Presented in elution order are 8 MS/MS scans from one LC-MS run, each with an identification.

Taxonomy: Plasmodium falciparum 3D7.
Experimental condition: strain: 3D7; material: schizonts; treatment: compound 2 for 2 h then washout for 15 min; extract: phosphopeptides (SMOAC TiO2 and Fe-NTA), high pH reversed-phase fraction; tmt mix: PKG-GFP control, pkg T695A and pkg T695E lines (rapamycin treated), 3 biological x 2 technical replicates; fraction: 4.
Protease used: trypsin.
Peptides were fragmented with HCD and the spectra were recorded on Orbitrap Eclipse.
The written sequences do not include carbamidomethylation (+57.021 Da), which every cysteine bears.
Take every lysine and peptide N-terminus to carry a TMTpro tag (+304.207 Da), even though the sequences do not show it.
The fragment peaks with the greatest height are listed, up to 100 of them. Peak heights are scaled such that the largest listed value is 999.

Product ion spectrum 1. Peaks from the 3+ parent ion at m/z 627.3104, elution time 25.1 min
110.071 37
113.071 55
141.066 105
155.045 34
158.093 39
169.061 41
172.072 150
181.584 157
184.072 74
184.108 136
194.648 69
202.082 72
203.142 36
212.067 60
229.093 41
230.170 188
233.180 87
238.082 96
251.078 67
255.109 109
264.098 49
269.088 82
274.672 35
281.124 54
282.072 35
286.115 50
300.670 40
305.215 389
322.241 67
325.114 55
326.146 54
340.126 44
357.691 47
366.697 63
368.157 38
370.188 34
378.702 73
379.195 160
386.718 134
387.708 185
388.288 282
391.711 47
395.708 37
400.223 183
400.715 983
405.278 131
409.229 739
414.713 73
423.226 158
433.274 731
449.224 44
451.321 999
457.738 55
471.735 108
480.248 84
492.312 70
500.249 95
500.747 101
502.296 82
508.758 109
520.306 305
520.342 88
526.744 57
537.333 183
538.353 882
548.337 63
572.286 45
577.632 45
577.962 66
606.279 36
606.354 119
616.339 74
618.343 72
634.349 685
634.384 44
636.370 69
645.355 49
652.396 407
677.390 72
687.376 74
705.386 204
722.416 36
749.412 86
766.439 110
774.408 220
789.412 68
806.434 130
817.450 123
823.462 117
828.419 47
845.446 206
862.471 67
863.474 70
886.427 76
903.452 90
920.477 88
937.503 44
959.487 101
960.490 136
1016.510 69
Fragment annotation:
172.07,internal-NG
184.07,internal-SN-H2O
202.08,internal-SN
229.09,internal-NN
286.12,internal-NGN
305.22,intact tag
405.28,a(1)+
433.27,b(1)+
451.32,y(1)+
492.31,a(2)+
502.30,b(2)-H2O+
520.31,b(2)+
520.34,y(2)-H2O+
538.35,y(2)+
606.35,a(3)+
616.34,b(3)-H2O+
634.35,b(3)+
634.38,y(3)-H2O+
652.40,y(3)+
677.39,a(4)+
687.38,b(4)-H2O+
705.39,b(4)+
749.41,y(4)-NH3+
766.44,y(4)+
774.41,b(5)-H3PO4+
806.43,y(5)-NH3+
823.46,y(5)+
845.45,b(6)-H3PO4+
920.48,y(6)-NH3+
937.50,y(6)+
959.49,b(7)-H3PO4+
1016.51,b(8)-H3PO4+
Call: QSNAS[Phospho]ANGNNSK
Confidence: very strong, 99%
Molecular formula: C60[13C]14H125N20[15N]4O30P | Precursor mass error: +0.6 ppm | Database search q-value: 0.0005 | Organism: Plasmodium falciparum

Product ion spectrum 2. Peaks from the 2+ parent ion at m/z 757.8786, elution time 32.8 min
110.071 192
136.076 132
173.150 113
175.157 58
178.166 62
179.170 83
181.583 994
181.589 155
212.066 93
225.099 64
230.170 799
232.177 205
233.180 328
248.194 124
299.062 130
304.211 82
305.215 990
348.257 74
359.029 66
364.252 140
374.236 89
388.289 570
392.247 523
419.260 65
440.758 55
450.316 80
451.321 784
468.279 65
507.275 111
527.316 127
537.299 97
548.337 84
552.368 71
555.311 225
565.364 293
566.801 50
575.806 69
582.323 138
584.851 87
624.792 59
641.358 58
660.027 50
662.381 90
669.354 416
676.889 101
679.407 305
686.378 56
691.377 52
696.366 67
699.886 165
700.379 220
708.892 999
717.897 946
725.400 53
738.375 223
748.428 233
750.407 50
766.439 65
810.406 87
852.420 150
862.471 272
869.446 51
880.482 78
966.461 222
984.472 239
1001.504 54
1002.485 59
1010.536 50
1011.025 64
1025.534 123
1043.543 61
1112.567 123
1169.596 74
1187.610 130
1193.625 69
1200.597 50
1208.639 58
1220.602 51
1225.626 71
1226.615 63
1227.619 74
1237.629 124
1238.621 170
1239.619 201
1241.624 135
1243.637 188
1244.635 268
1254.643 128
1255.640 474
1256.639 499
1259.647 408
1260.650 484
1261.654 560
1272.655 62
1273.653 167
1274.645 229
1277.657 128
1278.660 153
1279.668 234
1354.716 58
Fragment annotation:
136.08,Y immonium
305.22,intact tag
364.25,a(1)+
392.25,b(1)+
451.32,y(1)+
527.32,a(2)+
537.30,b(2)-H2O+
548.34,y(2)-NH3+
555.31,b(2)+
565.36,y(2)+
641.36,a(3)+
662.38,y(3)-NH3+
669.35,b(3)+
679.41,y(3)+
708.89,prec-H3PO4++
738.38,b(4)-H3PO4+
748.43,y(4)-H3PO4+
852.42,b(5)-H3PO4+
862.47,y(5)-H3PO4+
966.46,b(6)-H3PO4+
1025.53,y(6)-H3PO4+
Call: SYNS[Phospho]NNK
Confidence: very strong, 99%
Molecular formula: C49[13C]14H102N13[15N]4O23P | Precursor mass error: +0.2 ppm

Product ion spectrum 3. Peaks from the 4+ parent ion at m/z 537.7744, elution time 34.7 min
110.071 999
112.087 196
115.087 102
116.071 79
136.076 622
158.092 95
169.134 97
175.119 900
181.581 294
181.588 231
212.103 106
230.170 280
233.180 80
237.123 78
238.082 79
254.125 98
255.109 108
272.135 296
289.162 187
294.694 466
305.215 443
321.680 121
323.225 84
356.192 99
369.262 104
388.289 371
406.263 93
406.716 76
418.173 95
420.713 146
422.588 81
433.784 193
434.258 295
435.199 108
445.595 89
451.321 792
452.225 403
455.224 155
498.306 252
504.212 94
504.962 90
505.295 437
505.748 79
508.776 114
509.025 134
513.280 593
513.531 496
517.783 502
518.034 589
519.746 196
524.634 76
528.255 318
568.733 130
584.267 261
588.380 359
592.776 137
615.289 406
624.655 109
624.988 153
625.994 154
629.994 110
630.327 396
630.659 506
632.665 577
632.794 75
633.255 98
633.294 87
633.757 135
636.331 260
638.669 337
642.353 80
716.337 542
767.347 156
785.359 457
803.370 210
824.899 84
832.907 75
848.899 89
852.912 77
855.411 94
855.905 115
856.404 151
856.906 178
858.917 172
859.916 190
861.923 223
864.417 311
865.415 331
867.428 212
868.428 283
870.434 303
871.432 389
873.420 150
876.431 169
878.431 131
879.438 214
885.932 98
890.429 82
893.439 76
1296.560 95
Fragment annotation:
112.09,R-NH3 immonium
136.08,Y immonium
158.09,y(1)-NH3+
175.12,y(1)+
272.14,y(2)-NH3+
289.16,y(2)+
305.22,intact tag
369.26,b(1)++
422.59,b(5)+++
433.78,b(2)++
435.20,y(3)-NH3+
452.23,y(3)+
498.31,b(3)++
513.28,prec-H3PO4++++
513.53,prec-H3PO4++++ M+1
528.26,y(8)-H3PO4++
568.73,y(8)-NH3++
592.78,y(9)-H3PO4++
615.29,y(4)+
633.26,y(9)-NH3++
633.76,y(9)-NH3++ M+1
716.34,y(5)+
785.36,y(6)-H3PO4+
Call: KEENRS[Phospho]TYYNR
Confidence: strong, 95%
Molecular formula: C77[13C]14H145N22[15N]4O31P | Precursor mass error: +1.3 ppm | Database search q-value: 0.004 | Organism: Plasmodium falciparum

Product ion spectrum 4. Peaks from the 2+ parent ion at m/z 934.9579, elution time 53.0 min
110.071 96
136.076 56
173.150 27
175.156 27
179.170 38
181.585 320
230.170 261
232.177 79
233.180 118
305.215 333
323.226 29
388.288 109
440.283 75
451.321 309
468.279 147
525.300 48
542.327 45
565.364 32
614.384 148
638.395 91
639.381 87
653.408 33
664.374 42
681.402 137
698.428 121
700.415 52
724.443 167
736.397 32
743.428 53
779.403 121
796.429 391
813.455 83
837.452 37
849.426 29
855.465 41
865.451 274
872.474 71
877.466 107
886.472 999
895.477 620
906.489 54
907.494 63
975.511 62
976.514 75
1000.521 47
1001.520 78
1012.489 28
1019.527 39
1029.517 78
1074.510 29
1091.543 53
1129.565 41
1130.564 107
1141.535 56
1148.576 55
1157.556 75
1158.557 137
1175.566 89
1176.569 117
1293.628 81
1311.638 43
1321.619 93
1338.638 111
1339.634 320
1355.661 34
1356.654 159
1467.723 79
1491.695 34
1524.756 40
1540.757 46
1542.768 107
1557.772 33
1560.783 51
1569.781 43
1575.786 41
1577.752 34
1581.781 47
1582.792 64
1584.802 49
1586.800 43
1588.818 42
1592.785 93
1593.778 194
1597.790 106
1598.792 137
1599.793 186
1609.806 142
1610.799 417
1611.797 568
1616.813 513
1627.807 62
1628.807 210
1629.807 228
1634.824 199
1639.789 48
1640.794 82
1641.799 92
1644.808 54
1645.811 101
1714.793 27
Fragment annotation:
136.08,Y immonium
305.22,intact tag
440.28,a(1)+
451.32,y(1)+
468.28,b(1)+
525.30,b(2)+
614.38,y(2)+
653.41,a(3)+
664.37,b(3)-NH3+
681.40,b(3)+
743.43,y(3)+
779.40,b(4)-NH3+
796.43,b(4)+
865.45,b(5)-H3PO4+
906.49,y(4)+
975.51,y(5)-H3PO4+
976.51,y(5)-H3PO4+ M+1
1157.56,b(7)-H3PO4+
Call: YGRDS[Phospho]YEYK
Confidence: very strong, 99%
Molecular formula: C69[13C]14H124N15[15N]4O27P | Precursor mass error: +0.5 ppm | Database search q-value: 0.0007 | Organism: Plasmodium falciparum

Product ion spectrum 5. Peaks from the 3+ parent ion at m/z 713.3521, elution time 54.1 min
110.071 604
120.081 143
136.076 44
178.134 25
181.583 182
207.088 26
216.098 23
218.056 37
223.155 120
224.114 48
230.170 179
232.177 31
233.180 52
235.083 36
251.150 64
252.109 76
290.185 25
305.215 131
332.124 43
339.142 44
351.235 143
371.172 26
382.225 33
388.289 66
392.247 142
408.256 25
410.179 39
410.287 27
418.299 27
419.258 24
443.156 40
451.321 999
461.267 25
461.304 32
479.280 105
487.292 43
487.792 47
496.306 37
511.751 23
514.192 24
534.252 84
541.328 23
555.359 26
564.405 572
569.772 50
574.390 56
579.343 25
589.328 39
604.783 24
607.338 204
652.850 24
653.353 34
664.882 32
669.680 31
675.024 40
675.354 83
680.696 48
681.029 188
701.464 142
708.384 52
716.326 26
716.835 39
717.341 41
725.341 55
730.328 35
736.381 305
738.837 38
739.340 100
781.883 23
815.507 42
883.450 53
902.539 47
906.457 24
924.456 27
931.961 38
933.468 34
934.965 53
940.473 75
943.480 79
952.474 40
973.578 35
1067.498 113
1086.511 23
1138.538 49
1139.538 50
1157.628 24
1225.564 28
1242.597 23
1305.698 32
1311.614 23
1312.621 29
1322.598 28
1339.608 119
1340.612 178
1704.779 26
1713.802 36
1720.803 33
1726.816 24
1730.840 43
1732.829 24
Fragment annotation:
110.07,H immonium
120.08,F immonium
216.10,internal-SQ
223.16,internal-HI-CO
224.11,internal-NH-CO
251.15,internal-HI
252.11,internal-NH
305.22,intact tag
339.14,internal-SNH
351.24,y(3)++
392.25,b(1)+
408.26,y(4)++
410.18,internal-ASNH
451.32,y(1)+
461.27,b(2)-H2O+
479.28,b(2)+
487.29,y(6)++
487.79,y(6)++ M+1
564.41,y(2)+
579.34,a(3)+
589.33,b(3)-H2O+
607.34,b(3)+
652.85,y(9)-H3PO4++
653.35,y(9)-H3PO4++ M+1
680.70,prec-H3PO4+++
701.46,y(3)+
708.38,a(4)+
736.38,b(4)+
738.84,b(11)-H3PO4++
815.51,y(4)+
883.45,b(5)+
902.54,y(5)+
952.47,b(6)-H3PO4+
973.58,y(6)+
1067.50,b(7)-H3PO4+
1138.54,b(8)-H3PO4+
1139.54,b(8)-H3PO4+ M+1
1157.63,y(8)-H3PO4+
1225.56,b(9)-H3PO4+
1339.61,b(10)-H3PO4+
1340.61,b(10)-H3PO4+ M+1
Call: SSQEFS[Phospho]DASNHIK
Confidence: very strong, 99%
Molecular formula: C76[13C]14H143N20[15N]4O33P | Precursor mass error: +0.3 ppm | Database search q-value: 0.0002 | Organism: Plasmodium falciparum

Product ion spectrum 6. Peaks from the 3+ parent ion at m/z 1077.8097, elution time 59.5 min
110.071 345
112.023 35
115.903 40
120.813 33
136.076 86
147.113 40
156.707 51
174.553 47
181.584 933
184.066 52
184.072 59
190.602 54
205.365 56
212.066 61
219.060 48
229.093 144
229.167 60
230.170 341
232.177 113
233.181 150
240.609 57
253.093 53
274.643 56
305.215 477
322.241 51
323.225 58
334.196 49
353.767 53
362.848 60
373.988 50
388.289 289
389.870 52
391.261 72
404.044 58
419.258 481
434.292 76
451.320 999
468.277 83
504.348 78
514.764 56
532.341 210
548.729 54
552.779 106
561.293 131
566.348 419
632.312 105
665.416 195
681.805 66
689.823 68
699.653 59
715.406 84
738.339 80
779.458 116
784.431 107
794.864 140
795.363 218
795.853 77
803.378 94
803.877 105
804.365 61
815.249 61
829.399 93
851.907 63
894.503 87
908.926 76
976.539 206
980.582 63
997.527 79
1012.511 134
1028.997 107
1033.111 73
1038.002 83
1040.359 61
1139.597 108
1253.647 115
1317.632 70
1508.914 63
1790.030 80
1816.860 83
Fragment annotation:
110.07,H immonium
136.08,Y immonium
305.22,intact tag
391.26,a(1)+
419.26,b(1)+
434.29,y(1)-NH3+
451.32,y(1)+
504.35,a(2)+
532.34,b(2)+
566.35,y(2)+
665.42,y(3)+
715.41,b(4)-H3PO4+
779.46,y(4)+
976.54,y(6)-CH4SO+
1139.60,y(7)-CH4SO+
1253.65,y(8)-CH4SO+
Call: NLS[Phospho]NS[Phospho]NNHNNNNINYM[Oxidation]NNVDK
Confidence: strong, 85%
Alternatives: another sequence or form, very weak, 15%
Molecular formula: C113[13C]14H203N37[15N]4O51P2S | Precursor mass error: -0.8 ppm | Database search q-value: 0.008 | Organism: Plasmodium falciparum

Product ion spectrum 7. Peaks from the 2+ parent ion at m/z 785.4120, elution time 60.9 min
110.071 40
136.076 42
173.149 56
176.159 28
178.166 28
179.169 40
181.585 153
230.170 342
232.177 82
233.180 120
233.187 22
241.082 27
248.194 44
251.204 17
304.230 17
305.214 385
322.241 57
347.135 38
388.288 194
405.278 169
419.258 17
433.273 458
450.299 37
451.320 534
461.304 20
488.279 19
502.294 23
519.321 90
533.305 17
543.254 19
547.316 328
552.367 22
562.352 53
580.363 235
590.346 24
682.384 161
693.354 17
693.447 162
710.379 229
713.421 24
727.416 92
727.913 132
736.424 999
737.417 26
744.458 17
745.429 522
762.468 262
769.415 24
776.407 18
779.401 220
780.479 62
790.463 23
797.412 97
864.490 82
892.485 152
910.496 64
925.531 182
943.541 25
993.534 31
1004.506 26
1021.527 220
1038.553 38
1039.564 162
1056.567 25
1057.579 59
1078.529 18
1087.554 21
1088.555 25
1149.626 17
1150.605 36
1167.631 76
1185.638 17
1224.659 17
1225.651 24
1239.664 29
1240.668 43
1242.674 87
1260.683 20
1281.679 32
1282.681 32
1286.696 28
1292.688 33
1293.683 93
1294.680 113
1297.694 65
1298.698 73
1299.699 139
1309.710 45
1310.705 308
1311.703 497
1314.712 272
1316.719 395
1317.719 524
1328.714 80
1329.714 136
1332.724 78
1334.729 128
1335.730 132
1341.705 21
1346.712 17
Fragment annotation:
136.08,Y immonium
305.21,intact tag
405.28,a(1)+
433.27,b(1)+
451.32,y(1)+
519.32,a(2)+
547.32,b(2)+
562.35,y(2)-H2O+
580.36,y(2)+
682.38,a(3)+
693.35,b(3)-NH3+
693.45,y(3)+
710.38,b(3)+
736.42,prec-H3PO4++
762.47,y(4)-H3PO4+
776.41,prec-H2O++
779.40,b(4)-H3PO4+
892.49,b(5)-H3PO4+
925.53,y(5)-H3PO4+
1021.53,b(6)-H3PO4+
Call: QNYS[Phospho]LEK
Confidence: very strong, 99%
Molecular formula: C54[13C]14H111N12[15N]4O23P | Precursor mass error: -0.1 ppm | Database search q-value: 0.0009 | Organism: Plasmodium falciparum

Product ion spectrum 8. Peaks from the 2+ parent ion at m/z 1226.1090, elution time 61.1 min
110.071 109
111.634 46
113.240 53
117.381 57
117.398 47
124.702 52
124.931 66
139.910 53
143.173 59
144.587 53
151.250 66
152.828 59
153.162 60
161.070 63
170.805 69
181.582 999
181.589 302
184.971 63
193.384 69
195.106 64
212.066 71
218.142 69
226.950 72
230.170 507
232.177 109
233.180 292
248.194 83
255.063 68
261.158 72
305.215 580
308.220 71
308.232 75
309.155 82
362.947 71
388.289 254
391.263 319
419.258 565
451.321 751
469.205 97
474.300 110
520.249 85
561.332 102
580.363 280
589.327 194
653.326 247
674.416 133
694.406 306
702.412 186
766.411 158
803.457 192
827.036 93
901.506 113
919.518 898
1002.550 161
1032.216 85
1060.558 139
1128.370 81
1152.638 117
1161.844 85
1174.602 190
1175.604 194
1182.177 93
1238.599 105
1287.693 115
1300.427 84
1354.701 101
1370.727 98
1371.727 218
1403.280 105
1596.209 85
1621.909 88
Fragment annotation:
305.22,intact tag
391.26,a(1)+
419.26,b(1)+
451.32,y(1)+
469.21,internal-PQNE
580.36,y(2)+
589.33,b(3)-CH4SO+
653.33,b(3)+
694.41,y(3)+
702.41,b(4)-CH4SO+
766.41,b(4)+
803.46,b(5)-CH4SO+
901.51,y(5)-H2O+
919.52,y(5)+
1002.55,y(6)-H3PO4+
1060.56,b(7)-CH4SO+
1174.60,b(8)-CH4SO+
1175.60,b(8)-CH4SO+ M+1
1238.60,b(8)+
1287.69,b(9)-CH4SO+
Call: NM[Oxidation]SLTQENIT[Phospho]PQNEK
Confidence: very strong, 99%
Molecular formula: C87[13C]14H170N23[15N]4O38PS | Precursor mass error: +1.0 ppm | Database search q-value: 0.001 | Organism: Plasmodium falciparum